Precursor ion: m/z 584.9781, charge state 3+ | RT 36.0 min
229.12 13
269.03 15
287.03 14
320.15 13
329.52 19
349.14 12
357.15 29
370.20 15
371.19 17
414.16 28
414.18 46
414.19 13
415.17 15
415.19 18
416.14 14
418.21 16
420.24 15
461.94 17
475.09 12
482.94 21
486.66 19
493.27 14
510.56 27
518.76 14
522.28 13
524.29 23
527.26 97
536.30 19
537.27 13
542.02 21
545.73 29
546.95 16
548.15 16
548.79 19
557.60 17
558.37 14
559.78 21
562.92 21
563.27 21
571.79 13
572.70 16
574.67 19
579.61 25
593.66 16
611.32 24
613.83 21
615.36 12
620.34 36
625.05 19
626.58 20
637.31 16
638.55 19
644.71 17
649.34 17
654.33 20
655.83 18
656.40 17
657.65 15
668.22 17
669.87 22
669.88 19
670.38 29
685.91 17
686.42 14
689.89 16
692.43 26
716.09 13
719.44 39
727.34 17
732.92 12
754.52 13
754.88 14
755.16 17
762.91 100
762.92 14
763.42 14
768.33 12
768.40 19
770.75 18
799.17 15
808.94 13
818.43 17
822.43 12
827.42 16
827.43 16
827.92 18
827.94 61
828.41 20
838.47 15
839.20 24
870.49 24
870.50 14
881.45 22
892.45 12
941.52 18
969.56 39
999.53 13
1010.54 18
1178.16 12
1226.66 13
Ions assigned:
  357.15 y4
  414.18 y5
  527.26 y6
  1010.54 y10
  620.34 y12^2+
  669.87 y13^2+
  762.91 y15^2+
  827.43 y16^2+
  415.19 b4
  969.56 b9
  1226.66 b11
  613.83 b11^2+
  670.38 b12^2+
  637.31 y7-H2O
  611.32 y12-H2O^2+
  818.43 y16-H2O^2+
  838.47 b8-H2O
  689.89 b13-H2O^2+
  371.19 int LEQ
Potential peptides: {"VEGEVKTLLEQLGGSGH": "very high"}
Mods: none
Formula: C75H125N21O27
Calculated monoisotopic mass: 1751.9054 Da
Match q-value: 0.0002
Precursor neutral mass: 1751.912 Da
Stretches of unproven order: G3-E4, K6-T7, E10-Q11, G14-H17

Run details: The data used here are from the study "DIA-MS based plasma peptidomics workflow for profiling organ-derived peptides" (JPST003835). Sample organism: Mus musculus. The sample: material: liver; extract: endogenous peptide extract. These peptides were analyzed without prior protease digestion. MS/MS acquired on timsTOF HT.